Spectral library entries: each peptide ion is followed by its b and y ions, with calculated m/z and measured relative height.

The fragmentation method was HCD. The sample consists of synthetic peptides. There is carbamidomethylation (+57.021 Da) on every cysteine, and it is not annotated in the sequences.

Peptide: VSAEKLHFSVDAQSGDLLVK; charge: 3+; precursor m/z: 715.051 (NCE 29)
147.113[87] "y(1)"|187.108[48] "b(2)"|246.181[27] "y(2)"|359.265[18] "y(3)"|456.751[19] "b(8)^2+"
500.267[75] "b(9)^2+"|607.314[87] "b(11)^2+"|642.833[19] "b(12)^2+"|644.398[50] "y(6)"|706.862[70] "b(13)^2+"
731.430[100] "y(7)"|758.394[31] "y(14)^2+"|765.425[34] "b(7)"|814.936[18] "y(15)^2+"|836.402[31] "b(16)^2+"
859.488[52] "y(8)"|892.944[25] "b(17)^2+"|930.525[42] "y(9)"|949.486[28] "b(18)^2+"|979.023[43] "y(18)^2+"
999.526[41] "b(9)"|1022.539[62] "y(19)^2+"|1045.552[74] "y(10)"|1098.594[27] "b(10)"|1144.621[20] "y(11)"
1231.653[28] "y(12)"

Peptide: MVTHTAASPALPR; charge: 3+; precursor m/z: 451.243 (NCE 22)
175.119[1] "y(1)"|193.132[1] "y(3)^2+"|231.116[6] "b(2)"|272.172[11] "y(2)"|277.176[100] "y(5)^2+"
285.639[2] "b(5)^2+"|320.692[16] "y(6)^2+"|321.157[4] "b(6)^2+"|356.676[6] "b(7)^2+"|385.256[12] "y(3)"
400.192[10] "b(8)^2+"|442.253[3] "y(9)^2+"|448.718[4] "b(9)^2+"|456.293[23] "y(4)"|469.223[2] "b(4)"
484.237[2] "b(10)^2+"|540.779[1] "b(11)^2+"|553.346[59] "y(5)"|561.307[17] "y(11)^2+"|570.270[5] "b(5)"
610.841[15] "y(12)^2+"|641.308[6] "b(6)"|711.415[4] "y(7)"|712.345[21] "b(7)"|799.377[23] "b(8)"
883.500[2] "y(9)"|967.467[3] "b(10)"

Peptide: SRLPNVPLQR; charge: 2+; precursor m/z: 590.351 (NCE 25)
175.119[100] "y(1)"|244.140[41] "b(2)"|357.224[35] "b(3)"|412.243[39] "y(7)^2+"|468.785[21] "y(8)^2+"
513.314[37] "y(4)"|667.389[76] "b(6)"|823.478[70] "y(7)"|936.562[83] "y(8)"|1005.584[71] "b(9)"

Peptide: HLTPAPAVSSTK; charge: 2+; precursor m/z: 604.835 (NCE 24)
147.113[1] "y(1)"|248.160[1] "y(2)"|251.150[76] "b(2)"|335.193[1] "y(3)"|352.198[37] "b(3)"
394.227[2] "b(8)^2+"|422.225[3] "y(4)"|429.240[3] "y(9)^2+"|520.288[3] "b(5)"|521.293[1] "y(5)"
689.383[7] "y(7)"|760.420[2] "y(8)"|787.446[2] "b(8)"|857.473[70] "y(9)"|874.478[1] "b(9)"
958.520[100] "y(10)"|961.510[1] "b(10)"|1062.558[2] "b(11)"|1071.604[14] "y(11)"

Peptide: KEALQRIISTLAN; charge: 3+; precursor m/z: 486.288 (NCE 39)
133.061[100] "y(1)"|204.098[16] "y(2)"|258.145[4] "b(2)"|329.182[3] "b(3)"|363.716[8] "b(6)^2+"
420.259[10] "b(7)^2+"|442.266[2] "b(4)"|476.801[11] "b(8)^2+"|520.317[8] "b(9)^2+"|570.325[1] "b(5)"
570.840[12] "b(10)^2+"|627.382[2] "b(11)^2+"|662.901[1] "b(12)^2+"|726.426[4] "b(6)"|839.510[5] "b(7)"
952.594[3] "b(8)"|1039.626[3] "b(9)"|1140.674[4] "b(10)"